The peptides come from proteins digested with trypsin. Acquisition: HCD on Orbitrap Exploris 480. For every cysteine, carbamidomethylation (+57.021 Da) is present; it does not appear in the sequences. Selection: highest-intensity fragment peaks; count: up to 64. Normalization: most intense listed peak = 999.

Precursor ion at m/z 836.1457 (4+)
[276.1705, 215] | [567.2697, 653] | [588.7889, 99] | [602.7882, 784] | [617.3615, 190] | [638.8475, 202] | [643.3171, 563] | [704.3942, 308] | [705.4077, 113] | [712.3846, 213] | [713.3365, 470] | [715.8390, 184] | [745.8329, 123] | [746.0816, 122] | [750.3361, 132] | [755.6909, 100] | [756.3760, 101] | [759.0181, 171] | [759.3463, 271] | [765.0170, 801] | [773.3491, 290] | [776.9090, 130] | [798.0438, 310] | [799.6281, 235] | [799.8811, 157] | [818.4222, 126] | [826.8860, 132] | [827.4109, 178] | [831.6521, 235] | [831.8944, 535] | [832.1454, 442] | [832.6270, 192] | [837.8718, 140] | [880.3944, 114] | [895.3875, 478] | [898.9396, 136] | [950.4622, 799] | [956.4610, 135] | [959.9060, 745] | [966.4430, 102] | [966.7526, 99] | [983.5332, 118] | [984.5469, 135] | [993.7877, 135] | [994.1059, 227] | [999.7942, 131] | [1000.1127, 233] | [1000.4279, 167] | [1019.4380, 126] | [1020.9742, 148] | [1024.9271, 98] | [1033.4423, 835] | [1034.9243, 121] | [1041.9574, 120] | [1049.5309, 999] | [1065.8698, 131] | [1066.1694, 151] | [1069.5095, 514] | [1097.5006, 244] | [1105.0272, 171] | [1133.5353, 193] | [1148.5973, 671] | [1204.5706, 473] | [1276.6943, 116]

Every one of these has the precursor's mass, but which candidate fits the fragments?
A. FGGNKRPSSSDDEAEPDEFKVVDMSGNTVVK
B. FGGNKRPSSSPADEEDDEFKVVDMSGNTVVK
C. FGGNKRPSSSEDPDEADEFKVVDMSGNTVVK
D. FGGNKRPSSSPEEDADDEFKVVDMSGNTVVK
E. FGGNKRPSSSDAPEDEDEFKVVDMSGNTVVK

FGGNKRPSSSDAPEDEDEFKVVDMSGNTVVK (E).

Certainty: firm, 99%
Marked peaks: 617.3615 is y6, 704.3942 is y7, 950.4622 is y9, 1049.5309 is y10, 1148.5973 is y11, 1276.6943 is y12, 638.8475 is y12++, 712.3846 is y13++, 776.9090 is y14++, 898.9396 is y16++, 956.4610 is y17++, 1020.9742 is y18++, 1069.5095 is y19++, 713.3365 is y19+++, 1105.0272 is y20++, 1133.5353 is b11, 567.2697 is b11++, 1204.5706 is b12, 602.7882 is b12++, 715.8390 is b14++, 773.3491 is b15++, 837.8718 is b16++, 895.3875 is b17++, 959.9060 is b18++, 1033.4423 is b19++, 1097.5006 is b20++, 765.0170 is b21+++, 798.0438 is b22+++, 827.4109 is b8-NH3, 1024.9271 is b19-NH3++, 831.6521 is parent-H2O++++, 831.8944 is parent-NH3++++, 276.1705 is int(FK), 832.1454 is parent-NH3++++ M+1